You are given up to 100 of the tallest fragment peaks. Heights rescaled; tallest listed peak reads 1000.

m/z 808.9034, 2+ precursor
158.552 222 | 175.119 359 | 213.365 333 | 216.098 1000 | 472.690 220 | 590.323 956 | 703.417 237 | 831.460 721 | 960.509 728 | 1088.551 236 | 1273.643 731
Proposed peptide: SQQGQQEQLGSSLAR (confident, 99%)
Elemental formula: C64H109N23O26; Calculated mass: 1615.7914 Da; Precursor mass error: +0.5 ppm; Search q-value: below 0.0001
What each peak is: 216.098 is b2, 590.323 is y6, 1273.643 is y12, 960.509 is y9, 831.460 is y8, 175.119 is y1, 703.417 is y7, 1088.551 is y10

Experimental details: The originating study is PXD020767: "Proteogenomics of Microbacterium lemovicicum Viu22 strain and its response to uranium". In terms of species, the sample is from Microbacterium sp. LEw-1055. Conditions of this sample: strain: Viu22. Digestion protease: trypsin. Instrument for these spectra: Q Exactive HF.